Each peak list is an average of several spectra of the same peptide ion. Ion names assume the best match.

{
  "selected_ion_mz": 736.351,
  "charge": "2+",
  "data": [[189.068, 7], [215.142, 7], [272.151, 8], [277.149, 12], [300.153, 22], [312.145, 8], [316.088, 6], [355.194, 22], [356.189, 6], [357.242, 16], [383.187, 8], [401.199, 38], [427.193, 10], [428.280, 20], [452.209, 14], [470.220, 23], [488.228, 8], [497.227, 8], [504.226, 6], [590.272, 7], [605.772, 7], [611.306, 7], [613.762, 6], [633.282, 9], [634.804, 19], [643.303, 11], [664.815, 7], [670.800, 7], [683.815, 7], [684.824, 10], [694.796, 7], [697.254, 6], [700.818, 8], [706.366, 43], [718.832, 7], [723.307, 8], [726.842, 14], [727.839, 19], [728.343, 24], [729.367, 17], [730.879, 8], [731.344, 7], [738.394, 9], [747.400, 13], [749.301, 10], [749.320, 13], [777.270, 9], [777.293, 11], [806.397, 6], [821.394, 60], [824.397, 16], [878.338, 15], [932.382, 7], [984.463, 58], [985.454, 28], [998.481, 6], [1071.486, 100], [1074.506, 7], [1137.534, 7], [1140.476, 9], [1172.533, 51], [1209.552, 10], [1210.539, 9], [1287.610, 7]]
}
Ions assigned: 357.24: y3 +PIK, 428.28: y4 +A, 706.37: y6 +YD, 821.39: y7 +D, 984.46: y8 +Y, 1071.49: y9 +S, 1172.53: y10 +T, 643.30: y11^2 +L, 700.82: y12^2 +D, 300.15: b3 +ADL, 401.20: b4 +T, 488.23: b5 +S, 634.80: y11-NH3^2, 383.19: b4-H2O, 470.22: b5-H2O, 633.28: b6-H2O, 272.15: a3, 727.84: parent-NH3^2, 728.34: parent-NH3^2 isotope, 985.45: y8 isotope
Possible sequences: {"ADLTSYDYDAPIK": 0.99}
Modifications: none; Share of listed intensity explained: 59%; Bond coverage: 9 of 12; Order taken from the database: Y8-D9, P11-K13

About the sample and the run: Species sampled: Zea mays. Fragmentation was carried out by CID.